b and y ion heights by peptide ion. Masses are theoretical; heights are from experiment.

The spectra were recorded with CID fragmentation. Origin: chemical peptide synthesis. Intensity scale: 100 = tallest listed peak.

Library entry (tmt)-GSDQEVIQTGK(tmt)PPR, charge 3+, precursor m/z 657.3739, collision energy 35
272.172 2% (y2)
287.192 2% (b1)
363.745 2% (y4^2+)
369.224 30% (y3)
374.224 6% (b2)
392.256 10% (y5^2+)
442.779 11% (y6^2+)
489.251 86% (b3)
506.809 17% (y7^2+)
563.351 20% (y8^2+)
612.885 50% (y9^2+)
617.309 15% (b4)
677.406 5% (y10^2+)
726.482 4% (y4)
741.435 76% (y11^2+)
746.352 69% (b5)
783.504 29% (y5)
798.949 5% (y12^2+)
801.449 100% (b11^2+)
842.465 8% (y13^2+)
845.420 56% (b6)
849.975 4% (b12^2+)
884.552 35% (y6)
898.501 20% (b13^2+)
958.504 24% (b7)
1012.610 24% (y7)
1086.563 7% (b8)
1125.694 14% (y8)
1187.611 1% (b9)
1224.763 2% (y9)
1244.632 1% (b10)
1353.805 1% (y10)

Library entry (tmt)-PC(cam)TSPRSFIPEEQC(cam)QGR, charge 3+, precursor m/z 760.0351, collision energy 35
464.747 12% (b6^2+)
487.254 8% (b2)
502.217 12% (y8^2+)
508.263 8% (b7^2+)
520.230 4% (y4)
581.797 21% (b8^2+)
588.301 8% (b3)
632.293 8% (y10^2+)
638.339 83% (b9^2+)
648.288 33% (y5)
675.333 29% (b4)
686.866 12% (b10^2+)
751.387 54% (b11^2+)
772.386 4% (b5)
777.331 29% (y6)
802.386 29% (y13^2+)
815.908 62% (b12^2+)
845.902 12% (y14^2+)
879.938 33% (b13^2+)
896.426 17% (y15^2+)
906.373 12% (y7)
959.953 12% (b14^2+)
976.441 8% (y16^2+)
1003.426 100% (y8)
1015.519 12% (b7)
1023.982 17% (b15^2+)
1052.493 54% (b16^2+)
1116.510 8% (y9)
1162.588 4% (b8)
1263.579 8% (y10)
1275.672 8% (b9)
1350.611 8% (y11)

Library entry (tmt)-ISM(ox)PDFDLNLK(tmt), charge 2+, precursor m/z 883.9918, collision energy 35
343.254 23% (b1)
376.276 24% (y1)
430.286 19% (b2)
489.360 14% (y2)
547.308 2% (y7^2+)
577.322 26% (b3)
595.835 6% (y8^2+)
603.403 17% (y3)
712.868 1% (y10^2+)
716.487 100% (y4)
789.401 39% (b5)
831.514 11% (y5)
936.470 5% (b6)
978.582 62% (y6)
1051.497 54% (b7)
1093.609 3% (y7)
1164.581 8% (b8)
1190.662 71% (y8)
1278.624 8% (b9)
1337.697 5% (y9)
1391.708 12% (b10)
1424.729 25% (y10)

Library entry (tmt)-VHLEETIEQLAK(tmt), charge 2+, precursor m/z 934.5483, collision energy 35
329.239 44% (b1)
376.276 74% (y1)
447.313 64% (y2)
465.795 5% (y6^2+)
466.298 66% (b2)
469.761 4% (b6^2+)
526.303 1% (b7^2+)
560.397 49% (y3)
579.382 47% (b3)
580.840 8% (y8^2+)
590.824 4% (b8^2+)
645.361 3% (y9^2+)
654.854 10% (b9^2+)
688.456 77% (y4)
701.903 3% (y10^2+)
708.424 70% (b4)
711.396 4% (b10^2+)
746.914 5% (b11^2+)
770.433 72% (y11^2+)
817.498 92% (y5)
837.467 69% (b5)
938.514 13% (b6)
1031.630 66% (y7)
1051.599 38% (b7)
1160.672 72% (y8)
1180.641 64% (b8)
1289.715 100% (y9)
1308.700 45% (b9)
1402.799 67% (y10)
1421.784 45% (b10)
1492.821 52% (b11)
1539.858 93% (y11)

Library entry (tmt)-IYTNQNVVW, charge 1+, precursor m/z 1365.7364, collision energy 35
506.318 3% (b2)
607.365 4% (b3)
721.408 5% (b4)
849.467 10% (b5)
963.510 30% (b6)
1023.489 1% (y8)
1062.578 72% (b7)
1161.646 100% (b8)

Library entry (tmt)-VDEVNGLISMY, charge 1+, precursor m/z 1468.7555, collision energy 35
444.266 27% (b2)
573.308 31% (b3)
672.377 27% (b4)
786.419 31% (b5)
843.441 47% (b6)
956.525 100% (b7)
1025.497 4% (y9)
1069.609 82% (b8)
1140.524 9% (y10)
1156.641 27% (b9)
1287.682 13% (b10)

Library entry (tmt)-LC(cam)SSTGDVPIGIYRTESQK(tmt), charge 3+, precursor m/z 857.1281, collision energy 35
343.254 4% (b1)
376.276 4% (y1)
503.285 4% (b2)
504.334 2% (y2)
570.814 2% (y7^2+)
590.317 3% (b3)
591.366 11% (y3)
627.356 1% (y8^2+)
655.867 4% (y9^2+)
677.349 3% (b4)
720.409 3% (y4)
760.935 11% (y11^2+)
778.397 3% (b5)
810.470 100% (y12^2+)
821.457 12% (y5)
835.418 5% (b6)
867.983 1% (y13^2+)
874.964 2% (b14^2+)
896.494 4% (y14^2+)
947.018 2% (y15^2+)
950.445 66% (b7)
990.534 15% (y16^2+)
1034.050 6% (y17^2+)
1049.513 14% (b8)
1097.554 4% (b18^2+)
1114.065 23% (y18^2+)
1140.621 1% (y7)
1259.650 2% (b10)
1310.727 2% (y9)
1316.672 1% (b11)
1429.756 1% (b12)
1520.863 3% (y11)
1619.932 2% (y12)

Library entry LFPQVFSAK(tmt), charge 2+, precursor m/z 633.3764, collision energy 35
261.160 1% (b2)
376.276 36% (y1)
447.313 9% (y2)
486.271 2% (b4)
503.300 100% (y7^2+)
534.345 15% (y3)
576.834 7% (y8^2+)
585.340 11% (b5)
681.413 32% (y4)
732.408 7% (b6)
780.482 15% (y5)
819.440 4% (b7)
890.477 4% (b8)
908.540 3% (y6)
1005.593 5% (y7)

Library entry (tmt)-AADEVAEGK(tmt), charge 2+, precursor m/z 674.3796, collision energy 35
301.207 9% (b1)
372.244 9% (b2)
376.276 10% (y1)
431.248 3% (y6^2+)
433.297 63% (y2)
487.271 100% (b3)
488.761 13% (y7^2+)
562.340 27% (y3)
616.314 37% (b4)
633.377 42% (y4)
715.382 28% (b5)
732.445 26% (y5)
786.419 24% (b6)
861.488 81% (y6)
915.462 43% (b7)
972.484 11% (b8)
976.515 16% (y7)
1047.552 18% (y8)

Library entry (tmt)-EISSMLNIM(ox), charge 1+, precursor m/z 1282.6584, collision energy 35
472.297 3% (b2)
559.329 4% (b3)
646.361 6% (b4)
777.401 16% (b5)
890.485 25% (b6)
1004.528 43% (b7)
1117.612 100% (b8)